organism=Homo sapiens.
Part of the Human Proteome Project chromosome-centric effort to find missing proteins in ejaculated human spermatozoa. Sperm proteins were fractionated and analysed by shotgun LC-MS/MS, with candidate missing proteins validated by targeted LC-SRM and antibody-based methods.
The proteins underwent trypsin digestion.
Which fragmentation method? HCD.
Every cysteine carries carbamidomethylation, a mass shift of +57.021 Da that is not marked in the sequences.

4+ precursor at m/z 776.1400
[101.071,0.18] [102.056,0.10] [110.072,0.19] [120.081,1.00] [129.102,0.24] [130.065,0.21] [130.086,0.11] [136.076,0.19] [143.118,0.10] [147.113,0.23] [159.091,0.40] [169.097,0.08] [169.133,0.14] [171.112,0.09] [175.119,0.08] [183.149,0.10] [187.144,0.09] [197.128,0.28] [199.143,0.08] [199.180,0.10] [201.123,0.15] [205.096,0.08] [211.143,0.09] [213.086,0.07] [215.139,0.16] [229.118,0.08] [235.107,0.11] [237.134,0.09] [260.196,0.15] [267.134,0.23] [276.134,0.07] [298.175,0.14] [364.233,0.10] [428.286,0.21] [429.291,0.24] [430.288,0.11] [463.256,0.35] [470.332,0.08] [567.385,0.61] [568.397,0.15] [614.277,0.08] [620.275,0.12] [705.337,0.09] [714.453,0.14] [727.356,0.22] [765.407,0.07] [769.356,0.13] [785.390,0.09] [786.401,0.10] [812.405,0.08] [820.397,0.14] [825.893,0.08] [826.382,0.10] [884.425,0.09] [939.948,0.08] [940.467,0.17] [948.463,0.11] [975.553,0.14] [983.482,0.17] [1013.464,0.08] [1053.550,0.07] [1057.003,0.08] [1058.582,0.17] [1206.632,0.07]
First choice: ILHGFKDQVGEDNWQQ(deam)FSEQFPPLLK
Estimated probability: 50%
Next best: ILHGFKDQVGEDNWQQFSEQ(deam)FPPLLK (25%); ILHGFKDQVGEDNWQQFSEQFPPLLK with an M+1 precursor (10%); ILHGFKDQVGEDNWQ(deam)QFSEQFPPLLK (5%)
Protein: Transportin-2 (TNPO2, O14787) | Location: 863-888 | Organism: Homo sapiens | Measured neutral mass: 3100.531 Da
Annotated peaks, assuming the first: {"147.113": "y1 +K", "260.196": "y2 +L", "187.144": "y3^2 +L", "470.332": "y4 +P", "567.385": "y5 +P", "714.453": "y6 +F", "1058.582": "y9 +SEQ", "364.233": "b3 +ILH", "727.356": "b13^2", "820.397": "b14^2 +W", "884.425": "b15^2 +Q", "129.102": "y1-H2O", "130.086": "y1-NH3", "1206.632": "b11-H2O", "939.948": "b16-H2O^2", "1013.464": "b17-H2O^2", "199.180": "a2", "183.149": "int PL-CO", "205.096": "int GF", "211.143": "int PL", "235.107": "int FS", "276.134": "int QF", "101.071": "imm. Q", "102.056": "imm. E", "110.072": "imm. H", "120.081": "imm. F", "159.091": "imm. W"}